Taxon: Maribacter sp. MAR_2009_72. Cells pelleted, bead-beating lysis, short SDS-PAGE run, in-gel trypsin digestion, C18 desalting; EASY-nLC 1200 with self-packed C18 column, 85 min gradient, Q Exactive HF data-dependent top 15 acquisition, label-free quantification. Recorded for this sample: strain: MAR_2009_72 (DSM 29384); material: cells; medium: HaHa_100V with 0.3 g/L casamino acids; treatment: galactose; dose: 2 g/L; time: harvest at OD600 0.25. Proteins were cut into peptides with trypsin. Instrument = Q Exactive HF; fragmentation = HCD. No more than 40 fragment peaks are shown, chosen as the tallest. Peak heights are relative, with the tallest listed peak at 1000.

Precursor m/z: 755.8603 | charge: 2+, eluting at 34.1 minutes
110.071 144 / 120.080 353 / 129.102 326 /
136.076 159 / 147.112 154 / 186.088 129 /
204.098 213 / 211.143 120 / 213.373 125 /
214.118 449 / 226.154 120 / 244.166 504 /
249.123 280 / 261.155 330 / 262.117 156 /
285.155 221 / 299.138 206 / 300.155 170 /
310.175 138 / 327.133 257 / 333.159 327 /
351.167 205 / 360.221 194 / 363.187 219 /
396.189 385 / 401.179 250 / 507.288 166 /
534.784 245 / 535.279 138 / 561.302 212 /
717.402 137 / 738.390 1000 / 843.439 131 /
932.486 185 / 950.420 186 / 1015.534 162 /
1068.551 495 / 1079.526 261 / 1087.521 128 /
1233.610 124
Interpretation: VNAM[Oxidation]M[Oxidation]NTRPIFNA
Posterior probability: 99%
Next best: nothing close
Theoretical neutral mass: 1509.7068 Da
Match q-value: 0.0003
Precursor neutral mass: 1509.706 Da
Annotated peaks:
* 214.118 = b(2)
* 120.080 = Imm-F
* 1079.526 = y(9)
* 285.155 = b(3)
* 204.098 = y(2)
* 561.302 = y(5)
* 351.167 = y(3)
* 950.420 = b(8)
* 932.486 = y(8)
* 1015.534 = y(9)-CH4SO
* 717.402 = y(6)
* 186.088 = y(2)-H2O
* 1233.610 = y(11)-CH4SO